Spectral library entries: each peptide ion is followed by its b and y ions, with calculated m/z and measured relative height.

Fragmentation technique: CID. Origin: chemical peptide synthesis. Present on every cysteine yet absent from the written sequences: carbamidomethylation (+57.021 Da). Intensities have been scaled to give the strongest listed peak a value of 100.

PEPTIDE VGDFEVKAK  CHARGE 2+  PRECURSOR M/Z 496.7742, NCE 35
893.473 (rel. int. 30) = y8
846.436 (rel. int. 23) = b8
836.451 (rel. int. 25) = y7
775.398 (rel. int. 3) = b7
721.424 (rel. int. 38) = y6
647.304 (rel. int. 10) = b6
574.356 (rel. int. 34) = y5
548.235 (rel. int. 13) = b5
447.240 (rel. int. 100) = y8 2+
445.313 (rel. int. 30) = y4
423.721 (rel. int. 2) = b8 2+
419.193 (rel. int. 61) = b4
388.203 (rel. int. 3) = b7 2+
361.216 (rel. int. 11) = y6 2+
346.245 (rel. int. 15) = y3
272.124 (rel. int. 21) = b3
218.150 (rel. int. 10) = y2
157.097 (rel. int. 5) = b2
147.113 (rel. int. 7) = y1

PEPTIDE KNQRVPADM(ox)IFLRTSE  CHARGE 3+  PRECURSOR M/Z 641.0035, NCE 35
1295.630 (rel. int. 1) = y11
1127.540 (rel. int. 2) = y9
1012.513 (rel. int. 20) = y8
909.490 (rel. int. 4) = b8
896.954 (rel. int. 100) = y15 2+
887.475 (rel. int. 10) = b15 2+
865.478 (rel. int. 44) = y7
843.959 (rel. int. 2) = b14 2+
839.933 (rel. int. 14) = y14 2+
794.463 (rel. int. 4) = b7
793.435 (rel. int. 6) = b13 2+
775.903 (rel. int. 4) = y13 2+
752.394 (rel. int. 46) = y6
715.385 (rel. int. 4) = b12 2+
697.853 (rel. int. 2) = y12 2+
658.843 (rel. int. 6) = b11 2+
648.319 (rel. int. 3) = y11 2+
626.373 (rel. int. 10) = b5
605.325 (rel. int. 21) = y5
599.792 (rel. int. 2) = y10 2+
585.308 (rel. int. 18) = b10 2+
564.274 (rel. int. 1) = y9 2+
528.766 (rel. int. 10) = b9 2+
527.305 (rel. int. 3) = b4
506.760 (rel. int. 2) = y8 2+
492.241 (rel. int. 10) = y4
455.249 (rel. int. 30) = b8 2+
397.735 (rel. int. 3) = b7 2+
376.701 (rel. int. 2) = y6 2+
235.092 (rel. int. 2) = y2

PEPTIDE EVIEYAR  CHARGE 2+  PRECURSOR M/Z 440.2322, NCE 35
651.346 (rel. int. 35) = y5
538.262 (rel. int. 100) = y4
471.245 (rel. int. 2) = b4
409.219 (rel. int. 92) = y3
342.202 (rel. int. 3) = b3
326.177 (rel. int. 82) = y5 2+
246.156 (rel. int. 58) = y2
229.118 (rel. int. 12) = b2
175.119 (rel. int. 9) = y1

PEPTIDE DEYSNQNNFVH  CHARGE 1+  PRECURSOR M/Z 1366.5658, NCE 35
1251.539 (rel. int. 100) = y10
1211.496 (rel. int. 52) = b10
1122.496 (rel. int. 71) = y9
1112.428 (rel. int. 74) = b9
965.360 (rel. int. 10) = b8
959.433 (rel. int. 32) = y8
872.401 (rel. int. 20) = y7
851.317 (rel. int. 18) = b7
758.358 (rel. int. 6) = y6
737.274 (rel. int. 11) = b6
630.299 (rel. int. 16) = y5
609.215 (rel. int. 3) = b5
516.257 (rel. int. 7) = y4
495.172 (rel. int. 1) = b4
402.214 (rel. int. 2) = y3